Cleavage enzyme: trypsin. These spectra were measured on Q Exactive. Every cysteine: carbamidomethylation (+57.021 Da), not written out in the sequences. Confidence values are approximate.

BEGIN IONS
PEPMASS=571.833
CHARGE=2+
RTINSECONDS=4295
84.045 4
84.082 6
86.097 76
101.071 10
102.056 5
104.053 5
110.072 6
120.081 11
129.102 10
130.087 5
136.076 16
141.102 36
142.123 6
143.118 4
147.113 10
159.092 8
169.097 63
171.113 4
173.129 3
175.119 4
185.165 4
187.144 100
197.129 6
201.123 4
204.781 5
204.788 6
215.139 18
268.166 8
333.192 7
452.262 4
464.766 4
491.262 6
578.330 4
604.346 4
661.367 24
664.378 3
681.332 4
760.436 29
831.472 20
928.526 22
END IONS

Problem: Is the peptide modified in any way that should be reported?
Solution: No, none to report.

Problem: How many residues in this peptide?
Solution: A total of 11 residues.

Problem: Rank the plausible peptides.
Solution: TIPAVGLGTWK (very high)

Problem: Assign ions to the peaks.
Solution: Imm-K-NH3 at 84.082 | Imm-L/I at 86.097 | y_1-H2O at 129.102 | y_1-NH3 at 130.087 | PA-CO internal at 141.102 | AV-CO internal at 143.118 | y_1 at 147.113 | Imm-W at 159.092 | PA internal at 169.097 | AV internal at 171.113 | a_2 at 187.144 | b_2-H2O at 197.129 | b_2 at 215.139 | PAV internal at 268.166 | y_2 at 333.192 | y_9^2 at 464.766 | y_4 at 491.262 | y_5 at 604.346 | y_6 at 661.367 | y_7 at 760.436 | y_8 at 831.472 | y_9 at 928.526

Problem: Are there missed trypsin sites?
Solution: None.

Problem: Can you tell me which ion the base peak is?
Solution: The signal at m/z 187.144 is annotated a_2: the first 2 residues (TI), charge 1+, minus CO.

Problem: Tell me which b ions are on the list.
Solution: b2.